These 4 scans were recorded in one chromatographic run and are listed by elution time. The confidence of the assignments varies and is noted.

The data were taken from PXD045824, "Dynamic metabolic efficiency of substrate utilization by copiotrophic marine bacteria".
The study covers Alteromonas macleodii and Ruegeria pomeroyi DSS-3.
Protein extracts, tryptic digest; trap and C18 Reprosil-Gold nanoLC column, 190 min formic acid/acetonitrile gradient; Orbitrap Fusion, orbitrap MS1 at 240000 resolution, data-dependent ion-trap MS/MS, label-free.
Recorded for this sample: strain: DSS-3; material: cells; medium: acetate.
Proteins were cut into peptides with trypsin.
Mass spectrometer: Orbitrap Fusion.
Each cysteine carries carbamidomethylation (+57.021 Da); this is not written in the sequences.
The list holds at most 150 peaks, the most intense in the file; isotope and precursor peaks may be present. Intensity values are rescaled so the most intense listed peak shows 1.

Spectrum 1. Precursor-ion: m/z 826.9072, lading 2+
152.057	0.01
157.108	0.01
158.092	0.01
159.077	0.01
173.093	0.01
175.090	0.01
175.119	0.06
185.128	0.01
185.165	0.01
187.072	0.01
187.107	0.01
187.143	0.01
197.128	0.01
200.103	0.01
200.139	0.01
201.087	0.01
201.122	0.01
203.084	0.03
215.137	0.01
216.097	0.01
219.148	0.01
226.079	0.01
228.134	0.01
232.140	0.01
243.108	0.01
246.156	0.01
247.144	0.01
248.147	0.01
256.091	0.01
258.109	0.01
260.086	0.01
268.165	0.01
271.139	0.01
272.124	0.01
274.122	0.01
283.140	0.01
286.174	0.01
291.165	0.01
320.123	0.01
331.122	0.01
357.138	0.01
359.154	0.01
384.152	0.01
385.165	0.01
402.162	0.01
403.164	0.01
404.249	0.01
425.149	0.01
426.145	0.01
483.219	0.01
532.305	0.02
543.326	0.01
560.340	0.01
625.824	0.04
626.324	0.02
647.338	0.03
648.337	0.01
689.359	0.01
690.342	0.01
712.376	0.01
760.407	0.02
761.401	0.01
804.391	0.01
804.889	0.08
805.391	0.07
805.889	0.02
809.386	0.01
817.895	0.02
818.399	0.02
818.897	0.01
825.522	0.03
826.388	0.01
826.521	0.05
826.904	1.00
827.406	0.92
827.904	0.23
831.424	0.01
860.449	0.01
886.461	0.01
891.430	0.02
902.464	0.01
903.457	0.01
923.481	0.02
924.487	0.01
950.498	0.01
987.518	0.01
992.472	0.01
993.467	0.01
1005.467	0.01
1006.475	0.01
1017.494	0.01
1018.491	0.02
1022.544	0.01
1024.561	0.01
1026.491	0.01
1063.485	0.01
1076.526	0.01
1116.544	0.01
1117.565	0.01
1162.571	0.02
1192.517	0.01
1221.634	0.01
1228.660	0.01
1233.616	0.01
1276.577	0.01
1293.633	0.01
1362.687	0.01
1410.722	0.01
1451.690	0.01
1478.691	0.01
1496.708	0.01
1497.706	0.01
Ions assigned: y1-H2O = 157.108; y1-NH3 = 158.092; a2 = 175.090; y1 = 175.119; b2 = 203.084; GTG internal = 216.097; y2 = 232.140; b3 = 274.122; b4 = 425.149; y14^2 = 690.342; parent-H2O^2 = 817.895; parent-H2O^2 13C = 818.399; parent-H2O^2 13C2 = 818.897; parent^2 = 826.904; parent^2 13C = 827.406; parent^2 13C2 = 827.904; y10 = 987.518; b11 = 1063.485; y13 = 1228.660; b16 = 1478.691
Leading candidate: AMAEAGITPAQVTGTGR + a sodium ion in place of a proton (+21.982 Da) (site open) 0.90
Protein match: Dihydrolipoyllysine-residue succinyltransferase component of 2-oxoglutarate dehydrogenase complex (sucB, Q5LXC8); Position in protein: 212-228

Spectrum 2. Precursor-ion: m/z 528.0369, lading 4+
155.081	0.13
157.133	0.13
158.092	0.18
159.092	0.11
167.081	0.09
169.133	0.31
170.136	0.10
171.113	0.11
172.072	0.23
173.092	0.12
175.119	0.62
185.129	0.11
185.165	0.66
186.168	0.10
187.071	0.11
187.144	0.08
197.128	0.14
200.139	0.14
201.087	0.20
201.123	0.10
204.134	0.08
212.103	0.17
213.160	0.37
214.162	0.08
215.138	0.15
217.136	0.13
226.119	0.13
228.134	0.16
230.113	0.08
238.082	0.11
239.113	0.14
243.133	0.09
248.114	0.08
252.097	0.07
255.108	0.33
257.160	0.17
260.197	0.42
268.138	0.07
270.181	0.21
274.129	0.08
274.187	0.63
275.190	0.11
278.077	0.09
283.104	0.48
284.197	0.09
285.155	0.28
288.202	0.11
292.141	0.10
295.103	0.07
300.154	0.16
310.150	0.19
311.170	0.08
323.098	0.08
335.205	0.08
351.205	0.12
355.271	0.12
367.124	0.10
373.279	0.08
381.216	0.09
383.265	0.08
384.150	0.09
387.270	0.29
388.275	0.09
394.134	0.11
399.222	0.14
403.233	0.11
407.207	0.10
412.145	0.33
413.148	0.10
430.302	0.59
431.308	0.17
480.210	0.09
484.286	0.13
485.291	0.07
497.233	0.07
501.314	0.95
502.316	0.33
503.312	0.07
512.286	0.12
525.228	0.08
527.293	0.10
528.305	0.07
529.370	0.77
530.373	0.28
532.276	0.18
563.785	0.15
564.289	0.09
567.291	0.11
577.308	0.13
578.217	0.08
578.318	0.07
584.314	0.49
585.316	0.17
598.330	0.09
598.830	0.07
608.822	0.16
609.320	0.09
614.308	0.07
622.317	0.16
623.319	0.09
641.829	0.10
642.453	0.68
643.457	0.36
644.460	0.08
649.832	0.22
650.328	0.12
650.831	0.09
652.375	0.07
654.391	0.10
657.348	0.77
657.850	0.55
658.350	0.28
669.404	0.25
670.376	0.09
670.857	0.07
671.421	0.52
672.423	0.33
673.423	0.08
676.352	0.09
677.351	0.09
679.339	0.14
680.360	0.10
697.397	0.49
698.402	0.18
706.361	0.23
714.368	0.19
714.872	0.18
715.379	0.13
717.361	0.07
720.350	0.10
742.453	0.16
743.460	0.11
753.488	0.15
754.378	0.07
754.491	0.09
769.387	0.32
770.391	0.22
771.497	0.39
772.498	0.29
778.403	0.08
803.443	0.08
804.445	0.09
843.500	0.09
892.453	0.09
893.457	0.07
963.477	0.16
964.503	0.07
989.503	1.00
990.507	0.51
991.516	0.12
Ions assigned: y1-NH3 = 158.092; y1 = 175.119; y2-NH3 = 257.160; b2-NH3 = 268.138; y2 = 274.187; y2 13C = 275.190; GLI internal = 284.197; ATH-H2O internal = 292.141; LEG internal = 300.154; ATH internal = 310.150; PNV internal = 311.170; y3 = 403.233; ATHP internal = 407.207; y4 = 532.276; y9^2 = 563.785; y9^2 13C = 564.289; b5-NH3 = 567.291; b5 = 584.314; b5 13C = 585.316; y10^2 = 614.308; y11^2 = 649.832; y11^2 13C = 650.328; y11^2 13C2 = 650.831; b12-NH3^2 = 657.348; b12-NH3^2 13C = 657.850; b12-NH3^2 13C2 = 658.350; a6 = 669.404; y5 = 679.339; b6 = 697.397; b6 13C = 698.402; y12^2 = 706.361; y6 = 778.403; y7 = 892.453; y7 13C = 893.457; y8 = 989.503; y8 13C = 990.507; y8 13C2 = 991.516
Leading candidate: QRLEGLIATHPNVFEEVR at M+1 0.99
Modified residues: none; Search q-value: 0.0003; Protein match: Acetylornithine aminotransferase (argD, Q5LUU0); Position in protein: 308-325

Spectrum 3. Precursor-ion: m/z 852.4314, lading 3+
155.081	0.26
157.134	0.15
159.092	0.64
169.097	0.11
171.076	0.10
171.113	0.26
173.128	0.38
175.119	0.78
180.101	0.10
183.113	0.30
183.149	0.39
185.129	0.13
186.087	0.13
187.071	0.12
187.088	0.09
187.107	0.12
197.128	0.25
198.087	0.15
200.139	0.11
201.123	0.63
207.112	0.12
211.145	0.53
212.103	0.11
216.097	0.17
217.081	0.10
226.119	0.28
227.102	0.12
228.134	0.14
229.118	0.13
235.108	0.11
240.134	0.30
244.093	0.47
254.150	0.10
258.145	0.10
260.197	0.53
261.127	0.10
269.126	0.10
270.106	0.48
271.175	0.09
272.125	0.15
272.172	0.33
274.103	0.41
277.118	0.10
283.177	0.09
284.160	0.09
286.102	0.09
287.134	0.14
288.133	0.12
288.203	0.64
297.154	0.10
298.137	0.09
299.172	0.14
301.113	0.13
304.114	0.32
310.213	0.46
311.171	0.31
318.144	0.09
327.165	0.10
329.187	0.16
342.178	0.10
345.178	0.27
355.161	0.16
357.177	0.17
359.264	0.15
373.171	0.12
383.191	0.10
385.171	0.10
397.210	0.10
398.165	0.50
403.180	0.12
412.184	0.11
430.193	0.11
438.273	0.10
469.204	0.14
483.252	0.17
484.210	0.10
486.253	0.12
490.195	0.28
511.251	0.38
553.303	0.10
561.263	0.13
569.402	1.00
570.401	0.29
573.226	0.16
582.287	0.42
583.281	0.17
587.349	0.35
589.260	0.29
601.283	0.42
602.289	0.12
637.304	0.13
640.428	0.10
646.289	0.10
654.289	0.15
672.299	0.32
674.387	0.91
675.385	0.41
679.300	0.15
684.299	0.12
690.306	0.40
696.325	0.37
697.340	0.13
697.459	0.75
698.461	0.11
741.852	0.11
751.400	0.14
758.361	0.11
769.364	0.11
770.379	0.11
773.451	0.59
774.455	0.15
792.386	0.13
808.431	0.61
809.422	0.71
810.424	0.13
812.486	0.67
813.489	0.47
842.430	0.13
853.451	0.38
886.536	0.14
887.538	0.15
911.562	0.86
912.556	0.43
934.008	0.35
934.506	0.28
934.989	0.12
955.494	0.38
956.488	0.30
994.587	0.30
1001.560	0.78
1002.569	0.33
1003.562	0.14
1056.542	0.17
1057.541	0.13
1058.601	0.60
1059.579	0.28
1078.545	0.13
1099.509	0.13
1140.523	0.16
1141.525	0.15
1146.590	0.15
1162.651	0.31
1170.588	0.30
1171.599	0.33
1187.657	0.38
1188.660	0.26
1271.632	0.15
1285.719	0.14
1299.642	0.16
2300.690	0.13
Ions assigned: y1 = 175.119; AGG internal = 186.087; b2 = 217.081; PAA internal = 240.134; GDA internal = 244.093; SGL internal = 258.145; y2-NH3 = 271.175; DGV internal = 272.125; b3 = 274.103; y2 = 288.203; PAAG internal = 297.154; AGGD internal = 301.113; a4 = 345.178; b4-H2O = 355.161; b4 = 373.171; LDPA internal = 397.210; PAAGGD internal = 469.204; b5 = 486.253; y5 = 587.349; b6 = 601.283; b6 13C = 602.289; y6 = 674.387; y6 13C = 675.385; y7 = 773.451; y7 13C = 774.455; y8 = 886.536; y8 13C = 887.538; y9 = 1001.560; y9 13C = 1002.569; b13 = 1140.523; b13 13C = 1141.525; y11 = 1187.657; y11 13C = 1188.660
Leading candidate: TDGVLDPAAGGDAVQ[+0.9840]SVDLVSGLEIR 0.70; else TDGVLDPAAGGDAVQSVDLVSGLEIR at M+1 0.20
A deamidated peptide is hard to tell from a heavier isotope of the unmodified one.
Protein match: Peptidoglycan binding domain protein (SPO1354, Q5LTQ9); Position in protein: 414-439

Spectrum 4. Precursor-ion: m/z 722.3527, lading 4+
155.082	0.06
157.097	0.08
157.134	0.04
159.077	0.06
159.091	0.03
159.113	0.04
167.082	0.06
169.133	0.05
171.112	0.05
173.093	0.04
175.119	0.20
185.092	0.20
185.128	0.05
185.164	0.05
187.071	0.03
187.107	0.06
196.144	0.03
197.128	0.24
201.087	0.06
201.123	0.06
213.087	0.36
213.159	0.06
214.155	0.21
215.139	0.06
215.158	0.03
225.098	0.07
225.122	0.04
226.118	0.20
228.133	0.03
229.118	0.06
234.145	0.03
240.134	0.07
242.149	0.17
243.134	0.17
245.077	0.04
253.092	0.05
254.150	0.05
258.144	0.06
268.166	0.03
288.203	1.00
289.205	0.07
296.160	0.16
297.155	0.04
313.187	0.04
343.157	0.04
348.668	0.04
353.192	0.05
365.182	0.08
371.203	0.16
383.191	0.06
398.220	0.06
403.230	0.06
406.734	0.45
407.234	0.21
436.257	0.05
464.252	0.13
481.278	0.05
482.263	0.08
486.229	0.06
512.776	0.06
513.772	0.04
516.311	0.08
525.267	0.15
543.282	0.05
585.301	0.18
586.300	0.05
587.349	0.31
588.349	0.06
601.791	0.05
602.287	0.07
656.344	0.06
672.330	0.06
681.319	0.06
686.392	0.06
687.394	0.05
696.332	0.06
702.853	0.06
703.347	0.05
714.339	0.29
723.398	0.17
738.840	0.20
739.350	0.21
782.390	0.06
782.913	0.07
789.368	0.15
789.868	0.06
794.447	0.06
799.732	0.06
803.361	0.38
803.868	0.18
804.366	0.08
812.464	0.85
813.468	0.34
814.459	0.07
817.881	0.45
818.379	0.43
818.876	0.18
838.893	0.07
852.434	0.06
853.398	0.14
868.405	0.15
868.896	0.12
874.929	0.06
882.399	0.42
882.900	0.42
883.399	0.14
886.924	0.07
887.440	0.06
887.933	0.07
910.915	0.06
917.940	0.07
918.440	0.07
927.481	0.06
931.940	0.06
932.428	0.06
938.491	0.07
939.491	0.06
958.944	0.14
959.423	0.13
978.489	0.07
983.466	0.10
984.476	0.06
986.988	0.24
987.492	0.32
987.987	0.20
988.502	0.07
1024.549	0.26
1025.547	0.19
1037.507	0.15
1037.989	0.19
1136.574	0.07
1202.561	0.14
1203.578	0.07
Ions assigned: b2 = 159.077; imm. W = 159.091; y1 = 175.119; a3 = 228.133; GPI internal = 268.166; y2 = 288.203; y2 13C = 289.205; PQA internal = 297.155; QAL internal = 313.187; b4 = 343.157; y7-NH3^2 = 398.220; y3 = 403.230; y7^2 = 406.734; y7^2 13C = 407.234; y8^2 = 464.252; y9^2 = 512.776; y4 = 516.311; PQALD internal = 525.267; y5 = 587.349; y5 13C = 588.349; y13^2 = 738.840; y14^2 = 789.368; y14^2 13C = 789.868; y7-H2O = 794.447; y7 = 812.464; y7 13C = 813.468; y15^2 = 838.893; y16-NH3^2 = 886.924; y8 = 927.481; y9 = 1024.549; y9 13C = 1025.547
Leading candidate: SAPSFGPIGPWLVTADEVPDPQALDLR and a calcium ion in place of two protons (+37.947 Da), position not fixed by the fragments 0.40